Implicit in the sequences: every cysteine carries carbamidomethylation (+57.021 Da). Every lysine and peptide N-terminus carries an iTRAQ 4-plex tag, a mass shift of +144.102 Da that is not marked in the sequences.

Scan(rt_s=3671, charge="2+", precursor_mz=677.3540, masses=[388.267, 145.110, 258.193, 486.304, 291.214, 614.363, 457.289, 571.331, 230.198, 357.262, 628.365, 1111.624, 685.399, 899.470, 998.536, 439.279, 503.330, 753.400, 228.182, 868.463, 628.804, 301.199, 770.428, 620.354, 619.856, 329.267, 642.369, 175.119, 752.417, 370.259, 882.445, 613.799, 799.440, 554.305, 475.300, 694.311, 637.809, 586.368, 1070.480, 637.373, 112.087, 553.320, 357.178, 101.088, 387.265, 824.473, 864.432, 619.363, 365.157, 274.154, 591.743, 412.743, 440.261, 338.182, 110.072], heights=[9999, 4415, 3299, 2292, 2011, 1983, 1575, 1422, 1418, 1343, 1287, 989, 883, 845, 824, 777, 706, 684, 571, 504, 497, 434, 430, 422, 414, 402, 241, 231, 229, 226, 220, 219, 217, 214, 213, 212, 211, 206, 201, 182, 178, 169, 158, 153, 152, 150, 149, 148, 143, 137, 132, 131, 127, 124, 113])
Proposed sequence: LVEQANS(ph)PK (confident, 99%)
Modifications: phosphorylation on S7
Error: -0.8 ppm
Share of listed intensity explained: 79%
Bonds covered: 8 of 8
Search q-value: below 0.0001
Organism: Mus musculus
Stretches of unproven order: none
Annotated peaks: cleaved tag 145.110; a1 230.198; b1 258.193; y1 291.214; a2 329.267; int VEQ 357.178; b2 357.262; y2-H2O 370.259; y2 388.267; y3-H3PO4 457.289; b3 486.304; y4-H3PO4 571.331; a4 586.368; b4 614.363; prec-H3PO4++ 628.365; y5-H3PO4 642.369; b5 685.399; y6-H3PO4 770.428; b6 799.440; b7-H3PO4 868.463; y7-H3PO4 899.470; y8-H3PO4 998.536

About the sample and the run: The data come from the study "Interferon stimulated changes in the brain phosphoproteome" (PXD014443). Sample: Mus musculus. Conditions of this sample: material: primary astrocytes; extract: singly phosphorylated peptides; fraction: 2. Proteins were cut into peptides with trypsin. The peptides were measured on Q Exactive.